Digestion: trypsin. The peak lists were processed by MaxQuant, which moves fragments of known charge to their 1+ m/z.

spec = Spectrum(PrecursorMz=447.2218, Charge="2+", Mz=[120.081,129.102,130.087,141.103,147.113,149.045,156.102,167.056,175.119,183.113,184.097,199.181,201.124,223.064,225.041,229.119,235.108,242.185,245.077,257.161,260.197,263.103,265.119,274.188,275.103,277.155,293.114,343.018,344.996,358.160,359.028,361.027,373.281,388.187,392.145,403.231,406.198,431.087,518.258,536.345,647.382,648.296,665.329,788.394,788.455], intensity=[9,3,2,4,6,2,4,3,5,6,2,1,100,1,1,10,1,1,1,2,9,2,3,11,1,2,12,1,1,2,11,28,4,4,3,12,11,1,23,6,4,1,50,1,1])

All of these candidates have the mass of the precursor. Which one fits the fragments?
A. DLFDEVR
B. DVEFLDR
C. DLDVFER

Chosen: A (DLFDEVR). The matched b and y ions number 6 for A, 2 for B and 3 for C.

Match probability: 95%
Peak identities: 120.081 [F immonium] | 175.119 [y1] | 201.124 [a2] | 229.119 [b2] | 235.108 [FD-CO internal] | 245.077 [DE internal] | 257.161 [y2-NH3] | 263.103 [FD internal] | 274.188 [y2] | 392.145 [FDE internal] | 403.231 [y3] | 518.258 [y4] | 648.296 [y5-NH3] | 665.329 [y5]